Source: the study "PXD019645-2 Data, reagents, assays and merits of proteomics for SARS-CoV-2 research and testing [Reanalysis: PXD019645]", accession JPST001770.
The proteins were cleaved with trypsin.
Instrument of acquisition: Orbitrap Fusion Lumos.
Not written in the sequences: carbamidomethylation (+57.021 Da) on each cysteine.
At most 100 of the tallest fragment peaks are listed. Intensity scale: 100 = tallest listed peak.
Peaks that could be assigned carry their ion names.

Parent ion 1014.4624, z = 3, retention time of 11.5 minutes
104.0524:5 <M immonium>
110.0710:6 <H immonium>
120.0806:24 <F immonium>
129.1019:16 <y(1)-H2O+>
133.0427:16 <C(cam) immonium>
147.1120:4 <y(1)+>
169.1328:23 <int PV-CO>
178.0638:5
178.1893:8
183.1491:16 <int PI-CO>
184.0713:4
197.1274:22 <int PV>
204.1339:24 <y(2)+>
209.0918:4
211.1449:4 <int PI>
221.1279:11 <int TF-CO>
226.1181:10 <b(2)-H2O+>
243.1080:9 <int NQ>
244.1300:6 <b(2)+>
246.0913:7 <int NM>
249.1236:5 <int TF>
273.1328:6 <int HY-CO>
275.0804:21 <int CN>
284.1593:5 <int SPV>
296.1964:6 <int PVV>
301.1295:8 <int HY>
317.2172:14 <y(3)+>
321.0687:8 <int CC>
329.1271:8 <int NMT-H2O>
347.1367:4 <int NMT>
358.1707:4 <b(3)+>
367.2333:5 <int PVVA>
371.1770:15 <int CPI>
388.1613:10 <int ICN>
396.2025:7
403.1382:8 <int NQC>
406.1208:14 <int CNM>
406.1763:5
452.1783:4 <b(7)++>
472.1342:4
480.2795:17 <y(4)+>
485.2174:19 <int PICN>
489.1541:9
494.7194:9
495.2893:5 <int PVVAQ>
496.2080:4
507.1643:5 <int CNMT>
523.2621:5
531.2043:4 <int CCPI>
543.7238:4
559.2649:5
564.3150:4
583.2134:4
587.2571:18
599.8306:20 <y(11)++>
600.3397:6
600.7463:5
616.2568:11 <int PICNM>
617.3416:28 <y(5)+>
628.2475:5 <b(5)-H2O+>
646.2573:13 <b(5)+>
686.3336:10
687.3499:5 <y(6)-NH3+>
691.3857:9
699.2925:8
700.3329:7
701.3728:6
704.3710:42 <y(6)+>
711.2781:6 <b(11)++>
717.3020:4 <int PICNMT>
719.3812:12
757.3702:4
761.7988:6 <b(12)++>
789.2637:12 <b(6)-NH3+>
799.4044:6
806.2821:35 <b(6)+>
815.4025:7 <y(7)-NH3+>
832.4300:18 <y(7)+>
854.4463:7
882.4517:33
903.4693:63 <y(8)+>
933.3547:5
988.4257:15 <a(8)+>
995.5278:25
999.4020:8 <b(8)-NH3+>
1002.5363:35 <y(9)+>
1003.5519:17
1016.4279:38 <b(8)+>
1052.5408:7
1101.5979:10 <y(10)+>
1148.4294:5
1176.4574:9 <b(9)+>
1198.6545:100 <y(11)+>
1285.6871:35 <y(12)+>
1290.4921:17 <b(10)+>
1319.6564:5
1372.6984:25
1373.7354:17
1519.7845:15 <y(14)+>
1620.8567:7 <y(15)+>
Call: DKNQCCPICNMTFSSPVVAQSHYLGK
Estimated probability: 0.99
Share of listed intensity explained: 75%; Backbone bonds with an ion: 22 of 25; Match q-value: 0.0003; Measured neutral mass: 3040.365 Da; Order not shown by the fragments: D1-K2, Q4-C5, F13-S14